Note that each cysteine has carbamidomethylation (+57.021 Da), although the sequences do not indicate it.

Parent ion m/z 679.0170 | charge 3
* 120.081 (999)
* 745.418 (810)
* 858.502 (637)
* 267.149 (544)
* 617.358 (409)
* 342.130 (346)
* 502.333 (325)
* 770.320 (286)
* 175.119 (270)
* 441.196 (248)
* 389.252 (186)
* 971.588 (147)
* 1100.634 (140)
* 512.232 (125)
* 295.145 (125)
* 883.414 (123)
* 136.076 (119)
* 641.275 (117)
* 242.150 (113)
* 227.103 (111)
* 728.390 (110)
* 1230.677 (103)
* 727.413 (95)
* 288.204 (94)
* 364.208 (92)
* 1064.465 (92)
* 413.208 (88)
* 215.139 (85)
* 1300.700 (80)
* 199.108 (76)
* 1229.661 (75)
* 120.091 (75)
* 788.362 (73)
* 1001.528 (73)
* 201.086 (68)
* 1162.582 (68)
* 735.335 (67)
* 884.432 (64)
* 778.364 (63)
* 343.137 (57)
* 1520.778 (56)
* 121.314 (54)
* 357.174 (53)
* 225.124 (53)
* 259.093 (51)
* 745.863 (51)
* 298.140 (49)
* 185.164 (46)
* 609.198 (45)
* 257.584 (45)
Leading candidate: FFPEDVAEEIIQDITLR
Conf.: 0.99
Close rivals: none in contention
Mods: none
Formula: C93H143N21O30
Error: -0.9 ppm
Backbone bonds with an ion: 12 of 16
Observed mass: 2034.029 Da
Annotation: Imm-F 120.081; y1 175.119; int. PE-CO 199.108; int. AE 201.086; int. IT 215.139; int. PE 227.103; int. IQ 242.150; int. EE 259.093; a2 267.149; y2 288.204; b2 295.145; int. PED 342.130; int. IQD 357.174; a3 364.208; y3 389.252; int. PEDV 441.196; y4 502.333; int. PEDVA 512.232; y5 617.358; int. PEDVAE 641.275; y6-H2O 727.413; y6-NH3 728.390; b6 735.335; y6 745.418; b7-H2O 788.362; y7 858.502; y8 971.588; b9 1064.465; y9 1100.634; y10 1229.661; y11 1300.700

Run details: Digestion enzyme: trypsin. Instrument of acquisition: Q Exactive HF.